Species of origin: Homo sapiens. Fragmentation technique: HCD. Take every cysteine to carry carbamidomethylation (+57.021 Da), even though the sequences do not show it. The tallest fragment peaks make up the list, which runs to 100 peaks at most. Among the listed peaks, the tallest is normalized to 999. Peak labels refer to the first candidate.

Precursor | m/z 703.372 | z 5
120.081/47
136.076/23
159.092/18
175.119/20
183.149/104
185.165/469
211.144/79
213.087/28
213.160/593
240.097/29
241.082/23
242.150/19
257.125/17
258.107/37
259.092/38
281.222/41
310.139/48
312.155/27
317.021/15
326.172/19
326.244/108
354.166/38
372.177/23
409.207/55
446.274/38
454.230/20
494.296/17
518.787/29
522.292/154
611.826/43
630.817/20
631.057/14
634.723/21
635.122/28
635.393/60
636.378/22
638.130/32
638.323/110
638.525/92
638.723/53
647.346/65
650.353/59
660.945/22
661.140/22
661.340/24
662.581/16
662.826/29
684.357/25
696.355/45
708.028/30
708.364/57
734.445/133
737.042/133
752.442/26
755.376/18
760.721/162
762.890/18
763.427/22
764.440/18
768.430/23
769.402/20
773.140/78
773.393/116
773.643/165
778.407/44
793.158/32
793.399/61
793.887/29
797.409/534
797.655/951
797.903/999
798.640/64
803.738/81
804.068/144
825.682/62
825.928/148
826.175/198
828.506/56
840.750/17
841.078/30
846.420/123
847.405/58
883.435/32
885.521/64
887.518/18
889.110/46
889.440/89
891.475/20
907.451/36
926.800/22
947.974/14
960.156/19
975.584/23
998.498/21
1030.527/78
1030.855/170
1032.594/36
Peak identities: 159.092 W immonium | 175.119 y1 | 185.165 a2 | 213.160 b2 | 310.139 internal PPD | 312.155 internal PDV | 326.244 b3 | 409.207 internal PPDV | 446.274 y4 | 518.787 y9^2 | 522.292 internal PPDVI | 611.826 y10^2 | 647.346 y11^2 | 650.353 internal PPDVIQ | 684.357 y17^3 | 708.028 y18^3 | 708.364 y18^3 isotope | 734.445 b7 | 737.042 y19^3 | 760.721 y20^3 | 803.738 y21^3 | 804.068 y21^3 isotope | 846.420 y22^3 | 889.110 y23^3 | 889.440 y23^3 isotope | 926.800 y24^3 | 975.584 b9 | 1030.527 y27^3 | 1030.855 y27^3 isotope
Best candidate: LVLPPDVIQQEASALREETEAWARPHESLAR isolated at M+1, 0.90
Modified residues: none
Formula: C154H247N45O49
Calculated monoisotopic mass: 3510.8219 Da
Cleavages seen: 16 of 30
Protein: Polyamine deacetylase HDAC10 (HDAC10, Q969S8)
Taxon: Homo sapiens
Measured neutral mass: 3511.824 Da (M+1 peak)